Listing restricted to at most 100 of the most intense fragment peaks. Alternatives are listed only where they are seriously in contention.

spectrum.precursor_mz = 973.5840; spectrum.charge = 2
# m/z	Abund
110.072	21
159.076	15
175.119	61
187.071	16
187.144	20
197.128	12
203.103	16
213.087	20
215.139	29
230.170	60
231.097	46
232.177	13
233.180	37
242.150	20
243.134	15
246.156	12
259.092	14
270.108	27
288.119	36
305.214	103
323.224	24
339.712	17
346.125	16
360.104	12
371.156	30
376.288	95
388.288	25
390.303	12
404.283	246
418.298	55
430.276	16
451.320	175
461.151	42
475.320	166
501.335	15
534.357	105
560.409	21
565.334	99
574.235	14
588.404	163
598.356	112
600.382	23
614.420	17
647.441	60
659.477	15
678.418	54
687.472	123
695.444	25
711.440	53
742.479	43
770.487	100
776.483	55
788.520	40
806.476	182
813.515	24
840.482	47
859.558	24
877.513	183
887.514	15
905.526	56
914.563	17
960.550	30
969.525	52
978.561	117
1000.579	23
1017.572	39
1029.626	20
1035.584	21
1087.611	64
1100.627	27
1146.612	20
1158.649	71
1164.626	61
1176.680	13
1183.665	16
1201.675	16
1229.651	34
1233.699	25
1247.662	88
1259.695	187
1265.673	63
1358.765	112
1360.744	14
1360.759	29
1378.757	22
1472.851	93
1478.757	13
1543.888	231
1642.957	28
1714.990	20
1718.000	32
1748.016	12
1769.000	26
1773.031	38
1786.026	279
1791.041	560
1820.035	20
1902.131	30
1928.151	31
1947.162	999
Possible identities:
1. (tmtpro)-VALVTASTEGIGLAIAR, firm
Modified residues: a TMTpro tag on the N-terminus | Elemental formula: C80[13C]7H153N21[15N]2O26 | Calculated monoisotopic mass: 1945.1533 Da | Share of listed intensity explained: 27% | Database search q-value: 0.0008 | Protein match: Dehydrogenase/reductase SDR family member 4-like (LOC103056418, A0A9F2WG44) | Organism: Python bivittatus | Neutral mass: 1945.153 Da
Annotation: 404.283 b1, 1259.695 y13, 475.320 b2, 588.404 b3, 687.472 b4, 1358.765 y14, 305.214 cleaved tag, 770.487 y8, 376.288 a1, 1158.649 y12, 1087.611 y11, 175.119 y1, 788.520 b5, 288.119 int. TEG, 270.108 int. TEG-18, 1233.699 b10, 859.558 b6, 1000.579 y10, 600.382 y6, 560.409 a3, 242.150 int. GLA, 1029.626 b8-18, 430.276 y4, 659.477 a4, 1176.680 b9, 246.156 y2

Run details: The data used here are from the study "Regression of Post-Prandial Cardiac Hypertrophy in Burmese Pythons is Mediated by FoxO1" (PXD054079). The sample analysed here came from Python bivittatus. Experimental condition: material: heart ventricle tissue; mixed: pooled feeding timepoints (TMT multiplex). Enzyme: trypsin. The spectra were recorded on Q Exactive HF-X. Fragments with a clear isotope pattern were recalculated as singly charged ions.